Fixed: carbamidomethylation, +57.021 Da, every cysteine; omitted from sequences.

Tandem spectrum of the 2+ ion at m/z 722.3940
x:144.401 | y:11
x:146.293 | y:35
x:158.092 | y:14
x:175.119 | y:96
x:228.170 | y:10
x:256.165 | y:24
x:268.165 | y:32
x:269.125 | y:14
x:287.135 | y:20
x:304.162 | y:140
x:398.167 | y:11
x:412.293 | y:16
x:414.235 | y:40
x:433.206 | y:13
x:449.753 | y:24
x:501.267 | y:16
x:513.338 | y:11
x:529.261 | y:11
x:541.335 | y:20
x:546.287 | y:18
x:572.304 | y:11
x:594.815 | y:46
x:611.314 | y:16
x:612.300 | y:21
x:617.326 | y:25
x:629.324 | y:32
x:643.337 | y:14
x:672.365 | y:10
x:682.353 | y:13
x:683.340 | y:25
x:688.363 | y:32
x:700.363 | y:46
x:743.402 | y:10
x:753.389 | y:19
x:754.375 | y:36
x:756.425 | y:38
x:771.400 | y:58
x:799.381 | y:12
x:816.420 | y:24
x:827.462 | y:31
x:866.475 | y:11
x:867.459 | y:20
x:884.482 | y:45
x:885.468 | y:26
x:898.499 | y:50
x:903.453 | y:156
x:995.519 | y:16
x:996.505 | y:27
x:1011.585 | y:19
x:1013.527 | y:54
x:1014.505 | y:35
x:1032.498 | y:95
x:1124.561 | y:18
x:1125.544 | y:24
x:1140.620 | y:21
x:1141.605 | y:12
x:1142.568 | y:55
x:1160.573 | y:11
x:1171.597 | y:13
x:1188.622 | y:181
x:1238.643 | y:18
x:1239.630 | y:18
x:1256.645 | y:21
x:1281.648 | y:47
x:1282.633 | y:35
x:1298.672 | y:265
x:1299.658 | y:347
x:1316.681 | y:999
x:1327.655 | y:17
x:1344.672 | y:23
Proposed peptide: [Dimethyl]-VQK[Dimethyl]ESQAALEER - very likely, 90%
Modified residues: dimethylation on the N-terminus and dimethylation on K3; Chemical formula: C61H106N18O22; Calculated mass: 1442.7729 Da; Cleavages seen: 11 of 11; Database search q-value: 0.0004; From protein: Protein O-GlcNAcase (Oga, Q9EQQ9); Residues: 2-13; Neutral mass: 1442.773 Da; Stretches of unproven order: none
Labelled peaks: {"175.119": "y1", "304.162": "y2", "433.206": "y3", "546.287": "y4", "617.326": "y5", "688.363": "y6", "816.420": "y7", "903.453": "y8", "1032.498": "y9", "1188.622": "y10", "594.815": "y10²⁺", "1316.681": "y11", "256.165": "b2", "412.293": "b3", "541.335": "b4", "756.425": "b6", "827.462": "b7", "414.235": "b7²⁺", "898.499": "b8", "449.753": "b8²⁺", "1011.585": "b9", "1140.620": "b10", "158.092": "y1-NH3", "287.135": "y2-NH3", "529.261": "y4-NH3", "1171.597": "y10-NH3", "1298.672": "y11-H2O", "1299.658": "y11-NH3", "228.170": "a2", "513.338": "a4", "501.267": "QK[Dimethyl]ES internal"}

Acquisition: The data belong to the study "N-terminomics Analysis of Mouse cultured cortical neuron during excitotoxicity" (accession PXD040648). The analysed material came from Mus musculus. The peptides come from proteins digested with trypsin. Instrument: LTQ Orbitrap (fragmentation by HCD).